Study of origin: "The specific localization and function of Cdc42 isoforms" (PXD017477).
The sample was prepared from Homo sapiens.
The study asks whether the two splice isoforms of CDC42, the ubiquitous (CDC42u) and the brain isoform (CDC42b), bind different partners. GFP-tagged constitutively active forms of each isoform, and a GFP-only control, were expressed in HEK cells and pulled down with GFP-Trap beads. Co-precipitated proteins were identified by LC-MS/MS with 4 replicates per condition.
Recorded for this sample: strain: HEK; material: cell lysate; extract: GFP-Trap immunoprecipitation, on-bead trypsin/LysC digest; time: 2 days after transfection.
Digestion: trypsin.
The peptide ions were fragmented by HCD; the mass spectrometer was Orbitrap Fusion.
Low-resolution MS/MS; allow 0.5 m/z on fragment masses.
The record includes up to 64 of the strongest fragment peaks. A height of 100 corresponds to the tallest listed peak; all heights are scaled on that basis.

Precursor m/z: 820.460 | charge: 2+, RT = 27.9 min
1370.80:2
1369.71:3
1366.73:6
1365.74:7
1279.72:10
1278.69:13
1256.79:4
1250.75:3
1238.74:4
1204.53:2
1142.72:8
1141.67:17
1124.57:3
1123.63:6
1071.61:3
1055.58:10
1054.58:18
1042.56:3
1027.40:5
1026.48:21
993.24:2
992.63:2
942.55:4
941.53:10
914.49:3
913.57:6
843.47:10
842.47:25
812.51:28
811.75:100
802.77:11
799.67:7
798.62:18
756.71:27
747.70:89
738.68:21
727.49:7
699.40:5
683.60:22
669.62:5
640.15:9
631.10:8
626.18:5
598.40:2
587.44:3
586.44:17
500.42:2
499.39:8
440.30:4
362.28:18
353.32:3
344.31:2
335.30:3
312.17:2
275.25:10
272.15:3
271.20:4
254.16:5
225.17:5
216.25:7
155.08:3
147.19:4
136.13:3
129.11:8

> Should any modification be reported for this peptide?
No modification to report.

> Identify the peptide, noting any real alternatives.
NRITLEDVISHSKK
P(correct): 99%

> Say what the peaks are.
129.11 y1-18, 147.19 y1, 254.16 b2-17, 271.20 b2, 275.25 y2, 344.31 y3-18, 362.28 y3, 499.39 y4, 500.42 y4 isotope, 586.44 y5, 587.44 y5 isotope, 598.40 b5, 640.15 b11^2+, 683.60 b12^2+, 727.49 b6, 747.70 b13^2+, 798.62 y7, 799.67 y7 isotope, 811.75 parent-18^2+, 842.47 b7, 843.47 b7 isotope, 941.53 b8, 942.55 b8 isotope, 1042.56 y9, 1054.58 b9, 1055.58 b9 isotope, 1123.63 b10-18, 1141.67 b10, 1142.72 b10 isotope, 1238.74 y11-18, 1250.75 a11, 1256.79 y11, 1278.69 b11, 1279.72 b11 isotope, 1365.74 b12, 1366.73 b12 isotope, 1369.71 y12, 1370.80 y12 isotope

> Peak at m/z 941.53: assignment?
m/z 941.53 represents b8, namely the first 8 residues (NRITLEDV), charge 1+.